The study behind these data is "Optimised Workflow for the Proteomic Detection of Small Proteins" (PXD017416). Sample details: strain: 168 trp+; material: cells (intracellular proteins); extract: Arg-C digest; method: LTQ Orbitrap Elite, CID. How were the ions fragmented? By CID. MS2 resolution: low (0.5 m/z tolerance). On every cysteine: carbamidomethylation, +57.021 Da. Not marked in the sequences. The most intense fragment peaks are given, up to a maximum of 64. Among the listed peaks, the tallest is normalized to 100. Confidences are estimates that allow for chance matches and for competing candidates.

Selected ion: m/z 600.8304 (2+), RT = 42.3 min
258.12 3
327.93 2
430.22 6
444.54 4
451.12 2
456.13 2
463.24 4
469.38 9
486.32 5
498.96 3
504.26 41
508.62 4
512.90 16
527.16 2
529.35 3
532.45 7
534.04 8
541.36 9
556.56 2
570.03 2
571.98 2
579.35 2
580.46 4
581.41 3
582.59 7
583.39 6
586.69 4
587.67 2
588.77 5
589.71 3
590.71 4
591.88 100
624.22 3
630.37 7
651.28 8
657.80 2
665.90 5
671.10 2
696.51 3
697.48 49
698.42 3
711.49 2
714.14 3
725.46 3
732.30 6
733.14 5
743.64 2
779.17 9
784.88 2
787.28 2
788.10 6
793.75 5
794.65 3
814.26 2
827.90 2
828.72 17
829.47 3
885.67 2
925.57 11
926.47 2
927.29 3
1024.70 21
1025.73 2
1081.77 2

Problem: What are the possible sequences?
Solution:
1) KNLIEVPMVGT | very high, 99%

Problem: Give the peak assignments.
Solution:
m/z 504.26: y5+
m/z 469.38: b4+
m/z 697.48: b6+ +EV
m/z 925.57: b8+ +PM
m/z 1024.70: b9+ +V
m/z 512.90: b9++
m/z 1081.77: b10+ +G
m/z 541.36: b10++
m/z 258.12: y3-H2O+
m/z 486.32: y5-H2O+
m/z 580.46: b5-H2O+
m/z 591.88: prec-H2O++
m/z 698.42: b6+ M+1
m/z 926.47: b8+ M+1
m/z 1025.73: b9+ M+1

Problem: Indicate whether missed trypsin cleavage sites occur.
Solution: 1 skipped, after K1.

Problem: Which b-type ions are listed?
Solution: b4, b6, b8, b9 and b10.